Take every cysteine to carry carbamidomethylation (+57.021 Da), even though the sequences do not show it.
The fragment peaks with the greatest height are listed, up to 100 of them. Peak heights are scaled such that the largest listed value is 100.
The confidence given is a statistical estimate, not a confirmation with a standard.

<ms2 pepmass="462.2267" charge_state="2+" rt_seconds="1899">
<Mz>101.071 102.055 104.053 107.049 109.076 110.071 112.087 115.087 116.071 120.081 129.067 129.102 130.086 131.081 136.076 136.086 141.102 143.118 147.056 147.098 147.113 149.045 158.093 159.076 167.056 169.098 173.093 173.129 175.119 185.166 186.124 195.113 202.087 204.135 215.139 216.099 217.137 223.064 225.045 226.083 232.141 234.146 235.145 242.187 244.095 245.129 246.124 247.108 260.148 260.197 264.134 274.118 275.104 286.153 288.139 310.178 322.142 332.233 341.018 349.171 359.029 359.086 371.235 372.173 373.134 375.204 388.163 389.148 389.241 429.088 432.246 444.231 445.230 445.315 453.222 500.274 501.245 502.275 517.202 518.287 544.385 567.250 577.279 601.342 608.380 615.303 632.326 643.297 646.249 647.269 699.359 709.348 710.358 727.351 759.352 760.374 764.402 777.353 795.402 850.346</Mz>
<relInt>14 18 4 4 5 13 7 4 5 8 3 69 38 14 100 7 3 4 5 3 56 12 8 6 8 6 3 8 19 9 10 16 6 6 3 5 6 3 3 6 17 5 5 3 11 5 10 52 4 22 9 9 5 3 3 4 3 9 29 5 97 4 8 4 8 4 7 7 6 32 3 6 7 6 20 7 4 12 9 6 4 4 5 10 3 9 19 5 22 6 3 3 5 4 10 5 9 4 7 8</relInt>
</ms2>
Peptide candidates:
1. QYNEEIK 99%
Chemical formula: C40H62N10O15; Calculated mass: 922.4396 Da; Precursor error: -0.8 ppm; Matched intensity: 42%; Measured neutral mass: 922.439 Da; Residues whose order the peaks leave open: none
Interpreted peaks: a1 (101.071), imm. E (102.055), y1-H2O (129.102), y1-NH3 (130.086), imm. Y (136.076), y1 (147.113), y2-H2O (242.187), y2 (260.197), a2 (264.134), b2-H2O (274.118), b2-NH3 (275.104), y3-H2O (371.235), internal NEE (373.134), b3-H2O (388.163), b3-NH3 (389.148), y3 (389.241), precursor-H2O²⁺ (453.222), y4-H2O (500.274), b4-H2O (517.202), y4 (518.287), y5-NH3 (615.303), y5 (632.326), b5-H2O (646.249), b6 (777.353), y6 (795.402)

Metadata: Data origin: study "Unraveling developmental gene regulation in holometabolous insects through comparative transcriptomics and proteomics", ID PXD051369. The sample was taken from Bombyx mori. Sample conditions: material: whole animal; time: egg, freshly laid (white); stage: egg. Digestion of the proteins employed trypsin. The peptide ions were fragmented by HCD; the mass spectrometer was Orbitrap Exploris 480.